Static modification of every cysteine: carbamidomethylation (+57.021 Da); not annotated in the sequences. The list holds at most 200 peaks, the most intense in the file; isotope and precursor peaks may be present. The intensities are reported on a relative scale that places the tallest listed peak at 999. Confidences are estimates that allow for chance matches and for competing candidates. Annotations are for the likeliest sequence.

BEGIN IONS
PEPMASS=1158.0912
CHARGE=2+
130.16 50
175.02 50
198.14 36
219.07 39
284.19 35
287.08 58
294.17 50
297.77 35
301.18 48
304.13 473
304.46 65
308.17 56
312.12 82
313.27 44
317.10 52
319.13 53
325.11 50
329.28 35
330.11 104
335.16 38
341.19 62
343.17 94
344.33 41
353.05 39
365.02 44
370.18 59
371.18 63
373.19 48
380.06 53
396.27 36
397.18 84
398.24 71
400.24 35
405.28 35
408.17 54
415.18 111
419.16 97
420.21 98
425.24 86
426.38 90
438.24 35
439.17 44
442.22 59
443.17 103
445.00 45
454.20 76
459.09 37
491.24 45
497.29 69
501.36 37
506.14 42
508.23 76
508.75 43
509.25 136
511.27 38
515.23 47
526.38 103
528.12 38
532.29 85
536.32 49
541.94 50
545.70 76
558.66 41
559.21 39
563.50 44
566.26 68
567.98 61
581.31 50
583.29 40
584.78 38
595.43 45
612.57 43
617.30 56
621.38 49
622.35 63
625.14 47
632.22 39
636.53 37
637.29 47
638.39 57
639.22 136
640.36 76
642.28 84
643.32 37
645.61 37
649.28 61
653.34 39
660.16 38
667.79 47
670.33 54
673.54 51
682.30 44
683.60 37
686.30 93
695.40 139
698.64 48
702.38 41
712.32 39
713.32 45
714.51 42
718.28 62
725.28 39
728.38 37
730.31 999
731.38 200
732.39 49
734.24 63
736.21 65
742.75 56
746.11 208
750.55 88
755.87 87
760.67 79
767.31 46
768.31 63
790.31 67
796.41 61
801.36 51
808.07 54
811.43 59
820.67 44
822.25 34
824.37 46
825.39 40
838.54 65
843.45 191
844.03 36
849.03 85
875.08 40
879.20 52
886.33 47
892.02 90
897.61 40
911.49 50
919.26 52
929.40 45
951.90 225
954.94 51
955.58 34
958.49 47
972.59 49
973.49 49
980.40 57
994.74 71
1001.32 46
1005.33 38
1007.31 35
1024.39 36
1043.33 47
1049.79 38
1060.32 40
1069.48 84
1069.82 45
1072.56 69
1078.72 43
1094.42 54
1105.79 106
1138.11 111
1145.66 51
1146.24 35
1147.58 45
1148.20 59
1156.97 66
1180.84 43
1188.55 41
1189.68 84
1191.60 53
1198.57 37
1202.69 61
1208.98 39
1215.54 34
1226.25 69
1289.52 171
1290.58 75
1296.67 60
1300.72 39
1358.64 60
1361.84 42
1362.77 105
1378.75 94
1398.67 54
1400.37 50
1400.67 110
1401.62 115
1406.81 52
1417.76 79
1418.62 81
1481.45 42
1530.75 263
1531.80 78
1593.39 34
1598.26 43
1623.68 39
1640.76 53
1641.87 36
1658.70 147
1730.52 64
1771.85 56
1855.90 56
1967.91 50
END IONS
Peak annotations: y1 = 175.02, y2-NH3 = 287.08, y2 = 304.13, b4-H2O = 312.12, b4 = 330.11, a5 = 415.18, y3 = 419.16, b5-H2O = 425.24, b5 = 443.17, y4-NH3 = 515.23, y4 = 532.29, b7-H2O = 639.22, y6-H2O = 712.32, y6-NH3 = 713.32, y6 = 730.31, y6 isotope = 731.38, b8-H2O = 767.31, b8-NH3 = 768.31, y7 = 843.45, y8 = 972.59, y10 = 1188.55, y11 = 1289.52, y11 isotope = 1290.58, y12-NH3 = 1400.67, y12-NH3 isotope = 1401.62, y13 = 1530.75, y13 isotope = 1531.80, y14-H2O = 1640.76, y14-H2O isotope = 1641.87, y14 = 1658.70, y15 = 1771.85, y16-NH3 = 1855.90
Assignment: GGSQLTIQLQTSEEIPTIDER
Confidence in the match: almost certain
PTMs: none | Elemental formula: C97H163N27O38 | Theoretical neutral mass: 2314.1652 Da | Precursor mass error: +1.1 ppm | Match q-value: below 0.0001 | Residues the ladder does not order: G1-Q4, L9-Q10, S12-E13, P16-T17

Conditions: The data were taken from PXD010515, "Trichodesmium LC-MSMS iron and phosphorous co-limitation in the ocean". Source organism: Trichodesmium erythraeum IMS101. Recorded for this sample: strain: IMS101. Proteolysis was carried out with trypsin. Instrument for these spectra: Orbitrap Fusion. Fragments were measured at unit resolution, so match them within 0.5 m/z.